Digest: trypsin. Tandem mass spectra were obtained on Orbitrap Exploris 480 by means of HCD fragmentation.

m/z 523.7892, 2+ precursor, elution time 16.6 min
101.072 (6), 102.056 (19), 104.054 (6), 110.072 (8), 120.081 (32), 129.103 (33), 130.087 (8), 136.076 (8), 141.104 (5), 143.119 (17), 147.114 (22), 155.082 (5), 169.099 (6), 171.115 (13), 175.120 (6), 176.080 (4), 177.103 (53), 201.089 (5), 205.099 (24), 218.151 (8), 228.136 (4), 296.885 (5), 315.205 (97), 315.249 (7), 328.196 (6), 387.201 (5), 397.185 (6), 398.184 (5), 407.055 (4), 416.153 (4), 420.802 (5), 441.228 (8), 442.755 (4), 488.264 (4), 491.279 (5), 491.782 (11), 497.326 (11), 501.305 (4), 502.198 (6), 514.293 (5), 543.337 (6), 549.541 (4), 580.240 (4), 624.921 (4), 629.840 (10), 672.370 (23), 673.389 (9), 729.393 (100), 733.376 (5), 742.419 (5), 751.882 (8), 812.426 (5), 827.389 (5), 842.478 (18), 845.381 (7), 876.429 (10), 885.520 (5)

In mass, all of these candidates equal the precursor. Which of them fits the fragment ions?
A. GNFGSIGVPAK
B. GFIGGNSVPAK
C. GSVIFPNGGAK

B: GFIGGNSVPAK. Number of matched b and y ions: 3 for A, 8 for B and 2 for C.

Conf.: confident
Fragment matches: 147.114 [y1] | 218.151 [y2] | 315.205 [y3] | 501.305 [y5] | 672.370 [y7] | 729.393 [y8] | 842.478 [y9] | 205.099 [b2] | 129.103 [y1-H2O] | 130.087 [y1-NH3] | 177.103 [a2] | 141.104 [internal PA-CO] | 143.119 [internal IG-CO] | 169.099 [internal PA] | 171.115 [internal IG] | 228.136 [internal IGG] | 120.081 [Imm-F]